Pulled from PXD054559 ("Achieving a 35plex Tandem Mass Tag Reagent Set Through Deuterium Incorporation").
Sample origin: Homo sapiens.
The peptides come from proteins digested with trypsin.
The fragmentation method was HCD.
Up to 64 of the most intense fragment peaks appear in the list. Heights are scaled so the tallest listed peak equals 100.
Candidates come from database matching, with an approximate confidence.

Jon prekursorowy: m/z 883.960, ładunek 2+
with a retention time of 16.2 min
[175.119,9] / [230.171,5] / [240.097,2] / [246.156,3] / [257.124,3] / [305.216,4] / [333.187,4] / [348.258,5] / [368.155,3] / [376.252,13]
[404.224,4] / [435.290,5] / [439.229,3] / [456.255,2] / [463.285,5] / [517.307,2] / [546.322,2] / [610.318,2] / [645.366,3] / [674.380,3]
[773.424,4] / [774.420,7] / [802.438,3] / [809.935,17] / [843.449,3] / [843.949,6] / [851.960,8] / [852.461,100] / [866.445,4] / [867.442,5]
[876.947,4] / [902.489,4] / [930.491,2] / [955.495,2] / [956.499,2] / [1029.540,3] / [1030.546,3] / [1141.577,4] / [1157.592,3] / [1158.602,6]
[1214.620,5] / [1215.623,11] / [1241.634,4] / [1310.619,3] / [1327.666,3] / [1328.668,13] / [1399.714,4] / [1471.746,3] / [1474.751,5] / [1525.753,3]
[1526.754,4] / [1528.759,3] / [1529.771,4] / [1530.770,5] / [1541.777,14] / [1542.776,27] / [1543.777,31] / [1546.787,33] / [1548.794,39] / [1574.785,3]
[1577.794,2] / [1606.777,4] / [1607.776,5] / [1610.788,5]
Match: [TMTpro]-ASM[Oxidation]QQQQQLASAR
Chance of being right: 0.90
Elemental formula: C65[13C]7H124N22[15N]2O25S; Calculated mass: 1765.9066 Da; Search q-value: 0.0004; From protein: Chromatin target of PRMT1 protein (CHTOP, Q9Y3Y2); Location: 39-51; Taxon: Homo sapiens; Stretches of unproven order: none
Marked peaks: 175.119: y(1); 246.156: y(2); 305.216: cleaved tag; 333.187: y(3); 348.258: a(1); 376.252: b(1); 404.224: y(4); 435.290: a(2); 463.285: b(2); 517.307: y(5); 546.322: b(3)-CH4SO; 610.318: b(3); 645.366: y(6); 674.380: b(4)-CH4SO; 773.424: y(7); 802.438: b(5)-CH4SO; 851.960: p-CH4SO²⁺; 930.491: b(6)-CH4SO; 1029.540: y(9); 1030.546: y(9) iso1; 1157.592: y(10); 1327.666: y(12)-CH4SO; 1574.785: b(12)-H2O